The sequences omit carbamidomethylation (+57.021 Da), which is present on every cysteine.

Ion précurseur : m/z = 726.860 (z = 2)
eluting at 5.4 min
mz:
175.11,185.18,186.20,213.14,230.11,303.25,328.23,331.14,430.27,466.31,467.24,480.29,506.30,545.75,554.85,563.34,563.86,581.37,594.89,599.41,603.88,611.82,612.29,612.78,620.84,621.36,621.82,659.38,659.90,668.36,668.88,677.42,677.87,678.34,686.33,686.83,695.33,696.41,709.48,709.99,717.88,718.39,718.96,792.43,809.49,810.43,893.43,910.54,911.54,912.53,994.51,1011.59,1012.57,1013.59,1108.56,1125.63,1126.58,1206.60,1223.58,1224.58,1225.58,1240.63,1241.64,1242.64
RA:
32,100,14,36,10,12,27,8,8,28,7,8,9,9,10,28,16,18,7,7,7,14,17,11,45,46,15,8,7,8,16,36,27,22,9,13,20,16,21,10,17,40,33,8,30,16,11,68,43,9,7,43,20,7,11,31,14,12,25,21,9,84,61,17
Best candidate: VLDNTTNNDYKR
Match confidence: near certain
Modifications: none
Explained intensity: 65%
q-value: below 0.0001
From protein: Small ribosomal subunit protein eS8 (rps8e, A9A203)
Position in protein: 80-91
Order taken from the database: V1-L2
Fragment assignments:
175.11	y1
185.18	a2
213.14	b2
303.25	y2
328.23	b3
466.31	y3
467.24	y3 iso1
506.30	y8^2
563.34	y4-H2O or y9^2
581.37	y4
620.84	y10^2
668.36	y11-H2O^2
677.42	y11^2 or y5-H2O
695.33	y5
717.88	p-H2O^2
792.43	y6-NH3
809.49	y6
810.43	y6 iso1
893.43	y7-NH3
910.54	y7
911.54	y7 iso1
994.51	y8-NH3
1011.59	y8
1012.57	y8 iso1
1108.56	y9-NH3
1125.63	y9
1126.58	y9 iso1
1223.58	y10-NH3
1224.58	y10-NH3 iso1
1240.63	y10
1241.64	y10 iso1

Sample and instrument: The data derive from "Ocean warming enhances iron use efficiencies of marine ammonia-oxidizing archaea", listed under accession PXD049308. Source species: Nitrosopumilus maritimus SCM1. Sample conditions: strain: SCM1; material: whole cells; medium: trace metal clean medium with 1 mM ammonia. Enzymatic digestion was performed using trypsin. Source instrument: Orbitrap Fusion. Fragments were measured at unit resolution, so match them within 0.5 m/z.